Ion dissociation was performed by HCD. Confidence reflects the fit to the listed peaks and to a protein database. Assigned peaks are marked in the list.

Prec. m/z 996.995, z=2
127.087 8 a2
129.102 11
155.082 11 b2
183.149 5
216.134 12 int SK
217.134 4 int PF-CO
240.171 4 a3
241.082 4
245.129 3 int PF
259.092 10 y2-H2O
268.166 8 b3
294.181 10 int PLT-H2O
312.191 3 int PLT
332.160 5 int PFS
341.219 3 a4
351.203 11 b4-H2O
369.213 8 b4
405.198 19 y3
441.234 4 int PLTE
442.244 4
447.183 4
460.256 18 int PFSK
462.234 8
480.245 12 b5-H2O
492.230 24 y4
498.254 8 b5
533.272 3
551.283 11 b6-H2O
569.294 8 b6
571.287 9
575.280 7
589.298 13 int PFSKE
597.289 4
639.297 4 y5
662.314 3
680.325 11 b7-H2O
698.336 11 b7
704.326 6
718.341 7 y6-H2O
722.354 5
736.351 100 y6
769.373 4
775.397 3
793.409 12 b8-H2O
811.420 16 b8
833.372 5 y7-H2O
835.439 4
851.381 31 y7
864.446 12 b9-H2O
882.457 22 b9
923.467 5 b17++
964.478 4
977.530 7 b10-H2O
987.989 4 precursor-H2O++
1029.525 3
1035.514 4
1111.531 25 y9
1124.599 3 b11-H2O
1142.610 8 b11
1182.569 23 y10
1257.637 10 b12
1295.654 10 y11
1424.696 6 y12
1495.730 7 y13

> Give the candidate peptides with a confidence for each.
  GPLTEAELALFDPFSKEE [98%]

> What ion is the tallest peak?
The identity of the m/z 736.351 peak is y6: the last 6 residues (PFSKEE), charge 1+.

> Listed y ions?
y3, y4, y5, y6, y7, y9, y10, y11, y12 and y13.

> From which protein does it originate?
Sorting nexin-15 (SNX15, Q9NRS6), residues 205 to 222.

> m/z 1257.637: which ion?
It is b12 at m/z 1257.637: the first 12 residues (GPLTEAELALFD), charge 1+.